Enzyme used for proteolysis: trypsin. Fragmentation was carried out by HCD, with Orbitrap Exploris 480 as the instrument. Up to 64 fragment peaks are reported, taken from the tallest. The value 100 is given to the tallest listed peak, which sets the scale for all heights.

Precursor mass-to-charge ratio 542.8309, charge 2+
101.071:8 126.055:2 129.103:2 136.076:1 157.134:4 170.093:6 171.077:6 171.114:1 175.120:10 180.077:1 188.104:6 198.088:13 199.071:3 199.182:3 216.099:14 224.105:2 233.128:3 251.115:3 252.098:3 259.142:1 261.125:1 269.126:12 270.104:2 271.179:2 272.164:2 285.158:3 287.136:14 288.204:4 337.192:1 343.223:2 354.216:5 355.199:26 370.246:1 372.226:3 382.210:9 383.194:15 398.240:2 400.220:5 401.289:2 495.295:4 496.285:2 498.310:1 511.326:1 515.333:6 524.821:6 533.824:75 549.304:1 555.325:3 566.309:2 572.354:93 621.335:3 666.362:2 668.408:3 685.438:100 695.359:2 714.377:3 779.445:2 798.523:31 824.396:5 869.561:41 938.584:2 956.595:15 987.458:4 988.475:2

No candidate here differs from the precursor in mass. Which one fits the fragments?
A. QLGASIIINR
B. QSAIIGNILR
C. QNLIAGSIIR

Selected: B, QSAIIGNILR.

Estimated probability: 99%
Peak identities: 101.071 a1 | 171.114 internal-IG | 175.120 y1 | 188.104 a2 | 198.088 b2-18 | 199.071 b2-17 | 216.099 b2 | 259.142 a3 | 269.126 b3-18 | 271.179 y2-17 | 272.164 internal-SAI | 285.158 internal-IGN | 287.136 b3 | 288.204 y2 | 343.223 y6^2 | 372.226 a4 | 382.210 b4-18 | 383.194 b4-17 | 398.240 internal-IIGN | 400.220 b4 | 401.289 y3 | 495.295 b5-18 | 498.310 y4-17 | 515.333 y4 | 533.824 precursor-18^2 | 555.325 y5-17 | 572.354 y5 | 666.362 b7-18 | 668.408 y6-17 | 685.438 y6 | 779.445 b8-18 | 798.523 y7 | 869.561 y8 | 938.584 y9-18 | 956.595 y9